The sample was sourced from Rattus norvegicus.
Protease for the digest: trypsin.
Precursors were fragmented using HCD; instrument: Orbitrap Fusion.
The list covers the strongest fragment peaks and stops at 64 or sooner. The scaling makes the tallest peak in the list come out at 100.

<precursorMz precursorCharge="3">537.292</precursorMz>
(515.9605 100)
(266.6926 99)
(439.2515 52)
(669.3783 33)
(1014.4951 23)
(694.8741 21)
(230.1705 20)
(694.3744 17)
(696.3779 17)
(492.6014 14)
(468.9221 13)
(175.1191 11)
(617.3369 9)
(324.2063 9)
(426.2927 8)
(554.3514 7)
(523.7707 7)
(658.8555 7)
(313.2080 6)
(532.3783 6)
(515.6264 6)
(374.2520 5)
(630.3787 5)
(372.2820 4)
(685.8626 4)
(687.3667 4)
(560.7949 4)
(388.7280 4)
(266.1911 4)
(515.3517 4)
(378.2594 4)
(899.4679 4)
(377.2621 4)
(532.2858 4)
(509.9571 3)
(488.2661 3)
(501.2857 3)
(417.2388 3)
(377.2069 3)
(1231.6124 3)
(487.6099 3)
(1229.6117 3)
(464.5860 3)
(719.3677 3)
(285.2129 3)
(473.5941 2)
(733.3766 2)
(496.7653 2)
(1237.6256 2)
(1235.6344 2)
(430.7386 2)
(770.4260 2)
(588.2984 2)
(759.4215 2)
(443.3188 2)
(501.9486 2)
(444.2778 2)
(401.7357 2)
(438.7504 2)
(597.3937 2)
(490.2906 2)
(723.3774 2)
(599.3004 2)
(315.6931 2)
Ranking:
#1 (tmt)-M(ox)LQDTEDK(tmt)R (almost certain)
Calculated mass: 1608.8547 Da | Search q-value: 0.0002 | Residues whose order the peaks leave open: none
Peak assignments:
* 175.12 = y1
* 532.38 = y2
* 266.69 = y2^2
* 324.21 = y3^2
* 388.73 = y4^2
* 439.25 = y5^2
* 496.77 = y6^2
* 560.79 = y7^2
* 617.34 = y8^2
* 377.21 = b1
* 490.29 = b2
* 733.38 = b4
* 515.35 = y2-NH3
* 630.38 = y3-NH3
* 315.69 = y3-NH3^2
* 759.42 = y4-NH3
* 430.74 = y5-NH3^2
* 426.29 = b2-CH4SO
* 554.35 = b3-CH4SO
* 669.38 = b4-CH4SO
* 770.43 = b5-CH4SO
* 899.47 = b6-CH4SO
* 1014.50 = b7-CH4SO
* 515.96 = prec-CH4SO^3
* 230.17 = whole tag